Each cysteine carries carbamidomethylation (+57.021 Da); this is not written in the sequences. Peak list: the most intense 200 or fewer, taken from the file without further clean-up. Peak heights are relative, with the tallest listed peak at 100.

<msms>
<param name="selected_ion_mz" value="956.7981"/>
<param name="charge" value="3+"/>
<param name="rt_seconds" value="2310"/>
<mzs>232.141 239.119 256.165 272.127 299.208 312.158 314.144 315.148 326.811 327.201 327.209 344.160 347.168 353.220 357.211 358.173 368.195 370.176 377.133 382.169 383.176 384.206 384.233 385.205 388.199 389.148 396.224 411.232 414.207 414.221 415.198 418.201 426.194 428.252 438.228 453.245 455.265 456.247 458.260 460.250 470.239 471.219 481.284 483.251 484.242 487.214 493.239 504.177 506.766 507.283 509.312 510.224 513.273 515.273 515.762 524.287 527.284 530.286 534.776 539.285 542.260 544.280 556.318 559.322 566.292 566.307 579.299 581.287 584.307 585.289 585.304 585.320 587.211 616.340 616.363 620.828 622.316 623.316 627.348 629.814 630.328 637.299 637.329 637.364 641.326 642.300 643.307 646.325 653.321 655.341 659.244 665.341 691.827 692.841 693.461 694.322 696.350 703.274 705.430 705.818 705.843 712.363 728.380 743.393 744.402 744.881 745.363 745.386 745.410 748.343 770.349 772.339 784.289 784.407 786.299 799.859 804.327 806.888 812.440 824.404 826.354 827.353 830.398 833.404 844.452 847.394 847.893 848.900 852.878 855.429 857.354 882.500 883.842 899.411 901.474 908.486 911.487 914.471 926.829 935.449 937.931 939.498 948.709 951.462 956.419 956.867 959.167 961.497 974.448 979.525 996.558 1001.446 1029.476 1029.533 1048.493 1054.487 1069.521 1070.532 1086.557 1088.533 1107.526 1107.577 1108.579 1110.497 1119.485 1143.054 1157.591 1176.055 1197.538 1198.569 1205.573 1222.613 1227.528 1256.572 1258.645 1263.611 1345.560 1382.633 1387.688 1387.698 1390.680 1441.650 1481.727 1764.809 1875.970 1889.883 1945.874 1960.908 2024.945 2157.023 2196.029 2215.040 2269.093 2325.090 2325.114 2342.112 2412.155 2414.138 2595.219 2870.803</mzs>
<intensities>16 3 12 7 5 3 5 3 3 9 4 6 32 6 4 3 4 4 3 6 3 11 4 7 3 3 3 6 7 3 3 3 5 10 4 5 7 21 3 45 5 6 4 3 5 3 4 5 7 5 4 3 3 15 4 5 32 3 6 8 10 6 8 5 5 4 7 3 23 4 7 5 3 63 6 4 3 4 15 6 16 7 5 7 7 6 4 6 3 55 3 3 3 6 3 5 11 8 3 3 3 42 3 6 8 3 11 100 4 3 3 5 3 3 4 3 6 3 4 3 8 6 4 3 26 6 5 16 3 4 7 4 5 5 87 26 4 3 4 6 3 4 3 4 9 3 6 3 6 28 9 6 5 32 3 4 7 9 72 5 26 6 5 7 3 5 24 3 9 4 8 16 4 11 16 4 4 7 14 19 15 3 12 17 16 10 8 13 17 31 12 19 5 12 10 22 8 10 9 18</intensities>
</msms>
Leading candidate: ALAAEAGAGPVAQDCVETAGQGVEGVIDGR, high, 99%
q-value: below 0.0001 | Protein: E1-E2 cation pump ATPase fixI (fixI, A0A0H3C6P0) | Residues: 479-508 | Taxon: Caulobacter vibrioides
Fragment annotation: 232.141 -> y2, 347.168 -> y3, 460.250 -> y4, 559.322 -> y5, 616.340 -> y6, 745.386 -> y7, 844.452 -> y8, 901.474 -> y9, 1029.533 -> y10, 515.273 -> y10²⁺, 1086.557 -> y11, 1157.591 -> y12, 579.299 -> y12²⁺, 1258.645 -> y13, 629.814 -> y13²⁺, 1387.688 -> y14, 1889.883 -> y18, 1960.908 -> y19, 2157.023 -> y21, 1107.526 -> y22²⁺, 1143.054 -> y23²⁺, 2342.112 -> y24, 256.165 -> b3, 327.201 -> b4, 456.247 -> b5, 527.284 -> b6, 584.307 -> b7, 655.341 -> b8, 712.363 -> b9, 908.486 -> b11, 979.525 -> b12, 1107.577 -> b13, 1222.613 -> b14, 1382.633 -> b15, 1481.727 -> b16, 2024.945 -> b22, 414.221 -> y8-NH3²⁺, 506.766 -> y10-NH3²⁺, 1069.521 -> y11-NH3, 534.776 -> y11-H2O²⁺, 620.828 -> y13-H2O²⁺, 2196.029 -> y22-H2O, 2325.090 -> y24-NH3, 1198.569 -> y25-NH3²⁺, 2595.219 -> y27-H2O, 1390.680 -> y29-NH3²⁺, 438.228 -> b5-H2O, 566.292 -> b7-H2O, 637.329 -> b8-H2O, 961.497 -> b12-H2O, 1205.573 -> b14-NH3, 1764.809 -> b19-H2O, 299.208 -> a4, 428.252 -> a5, 627.348 -> a8, 272.127 -> AAE internal, 314.144 -> AGQG internal, 358.173 -> TAGQ internal, 389.148 -> CVE internal, 396.224 -> PVAQ internal, 504.177 -> DCVE internal, 585.304 -> b7+i, 1070.532 -> y11-NH3+i, 1108.579 -> b13+i

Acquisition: Sample from Caulobacter vibrioides NA1000. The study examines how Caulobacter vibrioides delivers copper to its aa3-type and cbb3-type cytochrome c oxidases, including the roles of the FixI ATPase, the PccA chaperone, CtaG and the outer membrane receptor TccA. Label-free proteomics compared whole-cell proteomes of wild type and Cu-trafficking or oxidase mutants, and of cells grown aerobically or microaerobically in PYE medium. Recorded for this sample: strain: NA1000; material: whole cells. Enzyme: trypsin. Measured on timsTOF Pro.